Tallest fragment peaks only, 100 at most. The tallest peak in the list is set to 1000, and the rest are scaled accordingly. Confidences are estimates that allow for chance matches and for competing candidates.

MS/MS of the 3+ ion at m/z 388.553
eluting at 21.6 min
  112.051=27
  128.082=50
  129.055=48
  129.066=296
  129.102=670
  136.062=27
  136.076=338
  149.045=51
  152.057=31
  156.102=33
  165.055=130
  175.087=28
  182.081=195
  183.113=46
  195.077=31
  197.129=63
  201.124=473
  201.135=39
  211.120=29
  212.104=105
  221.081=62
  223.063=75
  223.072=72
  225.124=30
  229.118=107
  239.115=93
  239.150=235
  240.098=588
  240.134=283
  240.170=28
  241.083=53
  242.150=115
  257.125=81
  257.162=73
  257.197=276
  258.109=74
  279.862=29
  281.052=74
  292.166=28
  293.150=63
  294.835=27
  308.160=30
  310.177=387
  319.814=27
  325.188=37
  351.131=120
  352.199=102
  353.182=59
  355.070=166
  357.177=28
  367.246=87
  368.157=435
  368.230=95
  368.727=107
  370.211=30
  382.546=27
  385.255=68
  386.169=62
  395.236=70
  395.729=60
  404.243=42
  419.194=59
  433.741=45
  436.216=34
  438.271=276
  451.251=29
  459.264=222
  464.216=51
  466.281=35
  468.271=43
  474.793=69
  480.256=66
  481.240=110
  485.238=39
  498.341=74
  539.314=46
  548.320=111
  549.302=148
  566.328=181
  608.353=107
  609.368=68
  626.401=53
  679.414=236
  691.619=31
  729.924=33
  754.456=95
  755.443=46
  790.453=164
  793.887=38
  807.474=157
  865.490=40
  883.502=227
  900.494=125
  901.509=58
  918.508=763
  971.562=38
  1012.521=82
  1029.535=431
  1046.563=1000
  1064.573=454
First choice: VEQQIQKKY
Confidence: 99%
Chemical formula: C52H86N14O16
Calculated monoisotopic mass: 1162.6346 Da
Cleavages seen: 8 of 8
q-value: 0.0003
Protein's organism: Homo sapiens
Order taken from the database: none
Interpreted peaks: y1 = 182.081 | y2 = 310.177 | y3 = 438.271 | y4 = 566.328 | y5 = 679.414 | y6 = 807.474 | y6(2+) = 404.243 | y7(2+) = 468.271 | y8 = 1064.573 | b2 = 229.118 | b3 = 357.177 | b4 = 485.238 | y2-H2O = 292.166 | y2-NH3 = 293.150 | y4-H2O = 548.320 | y4-NH3 = 549.302 | y6-NH3 = 790.453 | y6-NH3(2+) = 395.729 | y7-NH3 = 918.508 | y8-H2O = 1046.563 | a2 = 201.124 | precursor-H2O(3+) = 382.546 | EQQ-H2O internal = 368.157 | QQI internal = 370.211 | QKK internal = 385.255 | EQQ internal = 386.169 | IQKK internal = 498.341 | Y immonium = 136.076

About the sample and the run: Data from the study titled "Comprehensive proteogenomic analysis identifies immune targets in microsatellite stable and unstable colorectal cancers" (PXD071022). Sample from Homo sapiens. The sample: material: primary tumor tissue (large intestine); clinical group: colorectal adenocarcinoma; extract: HLA class I peptides (W6/32 immunoprecipitation). No digest: the peptides were measured without adding a protease. Acquisition instrument: Orbitrap Ascend.